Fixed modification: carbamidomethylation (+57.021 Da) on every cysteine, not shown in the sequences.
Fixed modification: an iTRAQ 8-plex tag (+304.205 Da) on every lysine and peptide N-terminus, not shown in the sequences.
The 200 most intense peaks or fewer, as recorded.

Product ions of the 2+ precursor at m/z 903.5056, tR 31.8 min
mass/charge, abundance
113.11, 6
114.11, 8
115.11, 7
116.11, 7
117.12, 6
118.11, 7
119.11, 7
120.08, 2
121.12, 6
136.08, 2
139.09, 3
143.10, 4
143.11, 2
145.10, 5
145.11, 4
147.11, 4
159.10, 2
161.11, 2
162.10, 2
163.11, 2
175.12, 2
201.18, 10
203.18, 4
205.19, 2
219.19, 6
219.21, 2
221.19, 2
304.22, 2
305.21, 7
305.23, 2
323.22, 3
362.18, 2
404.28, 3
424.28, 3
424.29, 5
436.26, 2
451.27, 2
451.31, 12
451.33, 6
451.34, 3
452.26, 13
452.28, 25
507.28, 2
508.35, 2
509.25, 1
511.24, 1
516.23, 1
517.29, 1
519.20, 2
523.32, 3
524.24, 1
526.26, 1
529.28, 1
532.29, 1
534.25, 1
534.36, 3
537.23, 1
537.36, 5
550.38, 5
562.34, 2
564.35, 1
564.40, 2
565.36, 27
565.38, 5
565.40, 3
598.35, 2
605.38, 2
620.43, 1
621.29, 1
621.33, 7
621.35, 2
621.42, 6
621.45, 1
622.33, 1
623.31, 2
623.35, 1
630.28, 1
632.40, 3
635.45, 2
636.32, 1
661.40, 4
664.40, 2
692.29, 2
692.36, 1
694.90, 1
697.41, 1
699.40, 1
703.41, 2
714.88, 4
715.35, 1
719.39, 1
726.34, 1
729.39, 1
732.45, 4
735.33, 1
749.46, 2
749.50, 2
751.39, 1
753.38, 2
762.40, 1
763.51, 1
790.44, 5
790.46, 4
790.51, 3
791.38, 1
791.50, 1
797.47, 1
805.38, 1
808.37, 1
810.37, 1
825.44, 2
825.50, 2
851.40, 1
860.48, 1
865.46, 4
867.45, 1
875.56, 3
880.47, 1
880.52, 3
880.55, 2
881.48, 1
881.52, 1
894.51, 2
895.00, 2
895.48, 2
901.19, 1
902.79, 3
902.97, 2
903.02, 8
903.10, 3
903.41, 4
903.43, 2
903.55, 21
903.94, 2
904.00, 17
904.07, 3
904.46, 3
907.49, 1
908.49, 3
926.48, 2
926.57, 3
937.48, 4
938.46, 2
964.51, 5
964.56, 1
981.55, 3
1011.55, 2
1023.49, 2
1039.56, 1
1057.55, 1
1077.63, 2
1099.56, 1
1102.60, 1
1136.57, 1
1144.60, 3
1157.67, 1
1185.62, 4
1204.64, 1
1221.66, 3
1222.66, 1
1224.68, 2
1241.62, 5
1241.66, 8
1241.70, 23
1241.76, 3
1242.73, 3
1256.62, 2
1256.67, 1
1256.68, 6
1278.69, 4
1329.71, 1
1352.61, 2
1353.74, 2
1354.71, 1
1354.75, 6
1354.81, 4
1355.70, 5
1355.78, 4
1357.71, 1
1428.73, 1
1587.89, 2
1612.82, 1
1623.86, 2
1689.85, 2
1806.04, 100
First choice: FLPYTMQAVK
Reliability: 99%
Alternatives: none in contention
Elemental formula: C71[13C]14H136N18[15N]2O20S
Precursor mass error: -22.4 ppm
Bond coverage: 9 of 9
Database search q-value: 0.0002
Measured neutral mass: 1804.997 Da
Order taken from the database: none
Identified fragments:
p	1806.04
b2	565.36
b1	452.28
y8	1241.70
reporter	114.11
cleaved tag	305.21
reporter	115.11
reporter	118.11
reporter	119.11
reporter	116.11
y9	1354.75
reporter	113.11
y1	451.33
reporter	117.12
reporter	121.12
b8	1256.68
y3	621.42
y6-NH3	964.51
b9	1355.70
y2	550.38
a2	537.36
b7	1185.62
y4-NH3	732.45
y7	1144.60
a1	424.28
b5-H2O	908.49
b5	926.57
y6	981.55
y5	880.52
p-NH3 2+	895.00
b4	825.50
p-H2O 2+	894.51
y8 2+	621.35
internal PYT	362.18
imm Y	136.08
y4	749.50
y8-NH3	1224.68
b6	1057.55
b6-H2O	1039.56
a4	797.47
y5 iso1	881.52

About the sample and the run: Organism: Arachis hypogaea. The sample: run type: fraction series; material: shell; extract: high-pH reversed-phase peptide fraction; itraq channels: mixed treatment conditions. Digestion enzyme: trypsin. Tandem mass spectra were obtained on TripleTOF 5600.